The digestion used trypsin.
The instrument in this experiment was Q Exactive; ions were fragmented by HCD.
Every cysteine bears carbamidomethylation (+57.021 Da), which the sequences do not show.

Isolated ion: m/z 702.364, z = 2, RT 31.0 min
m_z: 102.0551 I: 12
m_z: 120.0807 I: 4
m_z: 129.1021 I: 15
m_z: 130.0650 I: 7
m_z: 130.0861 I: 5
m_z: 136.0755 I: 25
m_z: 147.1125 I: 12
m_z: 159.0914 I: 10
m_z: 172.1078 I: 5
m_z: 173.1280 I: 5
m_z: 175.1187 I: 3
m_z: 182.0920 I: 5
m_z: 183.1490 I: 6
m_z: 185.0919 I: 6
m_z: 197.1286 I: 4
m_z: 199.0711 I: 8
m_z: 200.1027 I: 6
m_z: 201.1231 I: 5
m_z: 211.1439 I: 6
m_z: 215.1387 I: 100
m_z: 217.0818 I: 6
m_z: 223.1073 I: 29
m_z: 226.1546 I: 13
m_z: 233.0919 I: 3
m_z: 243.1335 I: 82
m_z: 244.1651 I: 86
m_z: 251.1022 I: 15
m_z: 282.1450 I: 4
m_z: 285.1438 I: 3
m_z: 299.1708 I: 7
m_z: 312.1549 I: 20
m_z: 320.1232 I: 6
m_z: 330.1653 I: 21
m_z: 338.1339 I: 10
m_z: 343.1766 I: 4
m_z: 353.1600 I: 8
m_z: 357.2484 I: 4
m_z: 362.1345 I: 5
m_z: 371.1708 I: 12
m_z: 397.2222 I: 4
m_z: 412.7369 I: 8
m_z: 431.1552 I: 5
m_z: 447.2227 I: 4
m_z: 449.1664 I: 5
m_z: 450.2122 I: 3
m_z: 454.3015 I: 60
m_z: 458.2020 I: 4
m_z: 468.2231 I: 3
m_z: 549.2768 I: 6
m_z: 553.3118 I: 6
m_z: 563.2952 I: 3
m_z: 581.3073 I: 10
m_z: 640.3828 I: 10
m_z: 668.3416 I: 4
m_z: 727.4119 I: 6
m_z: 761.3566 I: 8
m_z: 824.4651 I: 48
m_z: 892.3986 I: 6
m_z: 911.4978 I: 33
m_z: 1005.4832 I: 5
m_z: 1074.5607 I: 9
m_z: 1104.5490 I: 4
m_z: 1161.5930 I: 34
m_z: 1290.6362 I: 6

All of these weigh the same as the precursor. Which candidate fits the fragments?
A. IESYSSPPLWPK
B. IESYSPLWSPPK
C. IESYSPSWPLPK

Option C: IESYSPSWPLPK. How many b and y ions match? 12 for A, 12 for B and 14 for C.

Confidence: 99%
Labelled peaks: 102.0551 E immonium; 129.1021 y1-H2O; 130.0861 y1-NH3; 136.0755 Y immonium; 147.1125 y1; 159.0914 W immonium; 183.1490 internal-PL-CO; 185.0919 internal-SP; 199.0711 internal-ES-H2O; 211.1439 internal-PL; 215.1387 a2; 217.0818 internal-ES; 223.1073 internal-SY-CO; 226.1546 y2-H2O; 233.0919 internal-SY-H2O; 243.1335 b2; 244.1651 y2; 251.1022 internal-SY; 312.1549 b3-H2O; 320.1232 internal-SYS-H2O; 330.1653 b3; 338.1339 internal-SYS; 353.1600 internal-PSW-H2O; 357.2484 y3; 371.1708 internal-PSW; 397.2222 internal-WPL; 412.7369 y7++; 454.3015 y4; 458.2020 internal-SPSW; 468.2231 internal-PSWP; 581.3073 internal-PSWPL; 640.3828 y5; 727.4119 y6; 824.4651 y7; 911.4978 y8; 1074.5607 y9; 1161.5930 y10; 1290.6362 y11